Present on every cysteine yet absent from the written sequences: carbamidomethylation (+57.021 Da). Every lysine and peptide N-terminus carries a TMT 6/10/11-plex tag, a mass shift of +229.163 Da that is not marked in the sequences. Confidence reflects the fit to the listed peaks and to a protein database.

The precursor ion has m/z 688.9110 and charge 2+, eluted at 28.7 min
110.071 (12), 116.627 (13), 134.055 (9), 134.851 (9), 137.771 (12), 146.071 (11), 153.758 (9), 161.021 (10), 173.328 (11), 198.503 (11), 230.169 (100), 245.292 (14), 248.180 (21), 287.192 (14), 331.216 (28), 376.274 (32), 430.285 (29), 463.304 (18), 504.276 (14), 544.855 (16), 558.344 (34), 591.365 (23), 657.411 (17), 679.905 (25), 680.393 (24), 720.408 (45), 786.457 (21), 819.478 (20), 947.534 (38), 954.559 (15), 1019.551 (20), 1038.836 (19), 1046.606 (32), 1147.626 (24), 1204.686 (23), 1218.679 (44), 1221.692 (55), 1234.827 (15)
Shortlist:
1) TVQVEQSK	99%
Modifications: only the fixed ones
Matched intensity: 55%
Species: Felis catus
Neutral mass: 1375.807 Da
Order not shown by the fragments: none
Interpreted peaks:
110.071 12 ?
116.627 13 ?
134.055 9 ?
134.851 9 ?
137.771 12 ?
146.071 11 ?
153.758 9 ?
161.021 10 ?
173.328 11 ?
198.503 11 ?
230.169 100 intact tag
245.292 14 ?
248.180 21 ?
287.192 14 ?
331.216 28 b1
376.274 32 y1
430.285 29 b2
463.304 18 y2
504.276 14 ?
544.855 16 ?
558.344 34 b3
591.365 23 y3
657.411 17 b4
679.905 25 precursor-H2O++
680.393 24 precursor-NH3++
720.408 45 y4
786.457 21 b5
819.478 20 y5
947.534 38 y6
954.559 15 ?
1019.551 20 ?
1038.836 19 ?
1046.606 32 y7
1147.626 24 ?
1204.686 23 ?
1218.679 44 ?
1221.692 55 ?
1234.827 15 ?

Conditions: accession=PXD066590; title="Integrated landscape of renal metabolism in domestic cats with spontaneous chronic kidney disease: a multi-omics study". The sample derives from Felis catus. Sample details: material: kidney cortex. Digested with trypsin. Instrument: Orbitrap Fusion Lumos.